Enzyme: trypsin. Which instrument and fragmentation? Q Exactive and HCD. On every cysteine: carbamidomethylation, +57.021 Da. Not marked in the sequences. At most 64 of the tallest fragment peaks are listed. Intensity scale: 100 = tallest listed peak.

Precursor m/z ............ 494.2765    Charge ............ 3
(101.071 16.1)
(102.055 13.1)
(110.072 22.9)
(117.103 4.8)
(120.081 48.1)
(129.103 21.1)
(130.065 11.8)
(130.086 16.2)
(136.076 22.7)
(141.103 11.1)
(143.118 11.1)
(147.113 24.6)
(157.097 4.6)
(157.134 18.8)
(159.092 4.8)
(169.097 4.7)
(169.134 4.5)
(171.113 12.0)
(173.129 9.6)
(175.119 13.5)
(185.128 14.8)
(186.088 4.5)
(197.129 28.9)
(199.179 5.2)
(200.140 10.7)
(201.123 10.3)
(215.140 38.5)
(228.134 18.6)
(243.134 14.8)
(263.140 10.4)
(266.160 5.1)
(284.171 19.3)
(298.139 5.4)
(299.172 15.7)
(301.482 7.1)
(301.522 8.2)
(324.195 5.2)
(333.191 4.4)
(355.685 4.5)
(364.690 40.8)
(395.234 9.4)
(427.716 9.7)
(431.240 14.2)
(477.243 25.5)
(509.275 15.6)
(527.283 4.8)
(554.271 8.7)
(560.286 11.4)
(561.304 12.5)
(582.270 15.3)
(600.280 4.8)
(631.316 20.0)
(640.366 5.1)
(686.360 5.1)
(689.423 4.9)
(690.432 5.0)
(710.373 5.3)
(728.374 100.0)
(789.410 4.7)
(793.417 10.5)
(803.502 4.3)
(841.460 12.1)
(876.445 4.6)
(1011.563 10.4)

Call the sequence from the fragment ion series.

Since the precursor at m/z 494.2765 has charge 3+, its neutral mass is 1479.808 Da.

y series, read from the C-terminus, beginning at water plus a proton (19.018):
y1 147.113: +128.095 = K
y2 284.171: +137.058 = H
y3 431.240: +147.069 = F
y4 560.286: +129.046 = E
y5 631.316: +71.030 = A
y6 728.374: +97.058 = P
y7 841.460: +113.086 = L/I
y9 1011.563: +170.103 = a gap (could be A + V, or G + L/I, in either order)
Going from the last y ion to the whole peptide (MH+): 469.25 = a gap, left open

b ladder, starting at 1.007 for a proton, read from the N-terminus:
b2 243.134: +242.127 = a gap (could be E + L/I, or K + N, in either order)
b 527.283: +284.149 = a gap (could be Q + R, in either order)
b 640.366: +113.083 = L/I

Given the precursor mass, the b ion at 243.134 and the y ion at 1011.563 break bonds that are 227.13 apart: a gap (could be A + R, or L/I + N, or Q + V, in either order)
Given the precursor mass, the b ion at 527.283 and the y ion at 1011.563 break bonds that are 57.02 apart: G

What the steps support is [gap 242.127][gap 227.13]GLLPAEFHK; they leave the rest open. Leu and Ile weigh the same, so both are written L.

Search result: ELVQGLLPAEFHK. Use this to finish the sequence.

- EL: calculated 242.127, observed 242.127
- VQ: calculated 227.127, observed 227.13
Whole peptide: calculated 1479.809 Da, measured 1479.808.

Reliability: very strong
Ion assignments: 101.071 Q immonium | 102.055 a1 | 110.072 H immonium | 120.081 F immonium | 129.103 y1-H2O | 130.086 y1-NH3 | 141.103 int. PA-CO | 143.118 int. GL-CO | 147.113 y1 | 169.097 int. PA | 171.113 int. GL | 186.088 int. QG | 200.140 int. VQ-CO | 215.140 a2 | 228.134 int. VQ | 243.134 b2 | 266.160 y2-H2O | 284.171 y2 | 298.139 int. PAE | 299.172 int. QGL | 324.195 b3-H2O | 355.685 y6-H2O²⁺ | 364.690 y6²⁺ | 431.240 y3 | 509.275 b5-H2O | 527.283 b5 | 560.286 y4 | 561.304 y10-H2O²⁺ | 582.270 int. PAEFH | 631.316 y5 | 640.366 b6 | 728.374 y6 | 841.460 y7 | 1011.563 y9